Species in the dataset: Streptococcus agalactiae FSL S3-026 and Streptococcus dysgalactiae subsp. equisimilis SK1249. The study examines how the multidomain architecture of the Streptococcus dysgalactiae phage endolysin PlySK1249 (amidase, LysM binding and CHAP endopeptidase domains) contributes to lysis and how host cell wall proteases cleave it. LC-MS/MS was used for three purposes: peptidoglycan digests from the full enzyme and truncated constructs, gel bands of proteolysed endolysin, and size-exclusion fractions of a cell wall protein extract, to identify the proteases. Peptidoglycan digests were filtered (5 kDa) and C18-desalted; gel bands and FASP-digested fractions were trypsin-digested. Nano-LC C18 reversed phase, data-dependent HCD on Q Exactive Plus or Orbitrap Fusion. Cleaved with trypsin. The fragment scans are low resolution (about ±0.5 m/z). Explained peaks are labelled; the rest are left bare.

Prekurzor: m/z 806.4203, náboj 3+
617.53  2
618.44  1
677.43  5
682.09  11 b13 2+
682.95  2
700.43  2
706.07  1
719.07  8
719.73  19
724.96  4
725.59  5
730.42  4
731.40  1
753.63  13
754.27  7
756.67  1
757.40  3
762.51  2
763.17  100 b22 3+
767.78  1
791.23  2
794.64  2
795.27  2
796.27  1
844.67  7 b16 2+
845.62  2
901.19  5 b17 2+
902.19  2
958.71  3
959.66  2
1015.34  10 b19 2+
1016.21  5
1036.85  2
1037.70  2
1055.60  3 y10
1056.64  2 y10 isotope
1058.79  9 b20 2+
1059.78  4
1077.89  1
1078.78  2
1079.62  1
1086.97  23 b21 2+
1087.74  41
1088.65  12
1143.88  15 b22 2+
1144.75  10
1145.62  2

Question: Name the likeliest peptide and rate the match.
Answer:
1. VFVGGEHTHAAQQPEVLDISGLI, probability 99%

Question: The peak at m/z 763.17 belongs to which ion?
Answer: The peak at m/z 763.17 comes from b22 3+, that is, the first 22 residues (VFVGGEHTHAAQQPEVLDISGL), charge 3+.

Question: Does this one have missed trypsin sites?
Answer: None were missed.

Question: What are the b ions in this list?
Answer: b13, b16, b17, b19, b20, b21 and b22.